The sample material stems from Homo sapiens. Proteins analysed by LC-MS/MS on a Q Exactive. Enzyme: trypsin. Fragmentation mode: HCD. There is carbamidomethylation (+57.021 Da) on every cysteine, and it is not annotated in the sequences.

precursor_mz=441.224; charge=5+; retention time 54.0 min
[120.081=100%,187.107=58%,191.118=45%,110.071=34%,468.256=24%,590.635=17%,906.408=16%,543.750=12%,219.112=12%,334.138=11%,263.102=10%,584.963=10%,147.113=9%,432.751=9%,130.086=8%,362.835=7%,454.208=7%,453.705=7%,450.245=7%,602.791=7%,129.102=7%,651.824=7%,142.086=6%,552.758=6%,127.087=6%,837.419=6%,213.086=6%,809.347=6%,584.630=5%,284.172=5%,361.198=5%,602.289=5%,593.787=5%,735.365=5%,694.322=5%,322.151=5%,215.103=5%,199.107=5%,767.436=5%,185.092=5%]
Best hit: AFDVPDAEAREHPTVVPSHK (0.90)
Mods: none
Chemical formula: C97H148N28O31
Monoisotopic mass: 2201.0865 Da
Source protein: Chloride channel CLIC-like protein 1 (CLCC1, Q96S66)
Residues: 444-463
Organism: Homo sapiens
Assignments:
y(1) +K	147.113
y(2) +H	284.172
y(4) +PS	468.256
y(7) +TVV	767.436
y(8)++ +P	432.751
y(16)+++	590.635
b(2) +AF	219.112
b(3) +D	334.138
y(1)-H2O	129.102
y(1)-NH3	130.086
y(4)-H2O	450.245
a(2)	191.118
internal PS	185.092
internal DV-CO	187.107
internal PT	199.107
internal PD	213.086
internal DV	215.103
internal FD	263.102
internal PSH	322.151
immonium H	110.071
immonium F	120.081